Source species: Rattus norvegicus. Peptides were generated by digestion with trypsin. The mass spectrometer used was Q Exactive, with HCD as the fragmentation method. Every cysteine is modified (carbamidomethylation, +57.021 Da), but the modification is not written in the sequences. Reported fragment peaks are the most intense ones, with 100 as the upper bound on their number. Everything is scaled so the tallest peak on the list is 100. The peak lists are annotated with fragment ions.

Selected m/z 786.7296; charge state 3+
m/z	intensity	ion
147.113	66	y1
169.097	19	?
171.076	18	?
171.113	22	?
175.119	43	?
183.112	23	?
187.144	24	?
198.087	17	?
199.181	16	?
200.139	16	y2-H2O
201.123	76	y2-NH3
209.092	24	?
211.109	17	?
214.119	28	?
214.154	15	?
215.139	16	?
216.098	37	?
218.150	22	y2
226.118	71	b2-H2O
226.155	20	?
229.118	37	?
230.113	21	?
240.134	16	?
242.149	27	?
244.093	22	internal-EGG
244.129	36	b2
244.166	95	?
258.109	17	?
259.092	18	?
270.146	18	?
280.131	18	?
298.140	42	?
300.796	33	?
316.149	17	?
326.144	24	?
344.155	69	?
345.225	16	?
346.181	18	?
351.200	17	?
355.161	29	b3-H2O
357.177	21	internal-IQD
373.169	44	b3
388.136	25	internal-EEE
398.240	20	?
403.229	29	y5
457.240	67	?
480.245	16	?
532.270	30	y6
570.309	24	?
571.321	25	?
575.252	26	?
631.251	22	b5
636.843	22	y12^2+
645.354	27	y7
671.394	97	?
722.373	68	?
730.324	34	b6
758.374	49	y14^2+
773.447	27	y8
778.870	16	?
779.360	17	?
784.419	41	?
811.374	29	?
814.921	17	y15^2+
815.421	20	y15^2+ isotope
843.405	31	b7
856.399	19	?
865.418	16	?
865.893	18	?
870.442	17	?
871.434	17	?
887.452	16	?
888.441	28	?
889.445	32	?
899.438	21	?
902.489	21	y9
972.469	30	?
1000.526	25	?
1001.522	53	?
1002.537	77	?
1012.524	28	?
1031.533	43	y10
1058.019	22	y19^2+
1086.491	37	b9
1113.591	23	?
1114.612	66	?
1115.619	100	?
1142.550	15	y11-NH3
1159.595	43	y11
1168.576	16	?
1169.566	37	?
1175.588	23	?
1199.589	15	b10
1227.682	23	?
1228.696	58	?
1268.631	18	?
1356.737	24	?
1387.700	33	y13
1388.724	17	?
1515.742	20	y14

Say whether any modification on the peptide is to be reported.
Modifications to report: none.

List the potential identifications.
DKEEEVIQDIQEEKLEGGAAK (0.99)
Probably co-isolated: VAVEYLDPSPEVQK (2+), giving b2 171.11, y7 784.42, b8 887.45, y8 899.44, y9 1012.52, y10 1175.59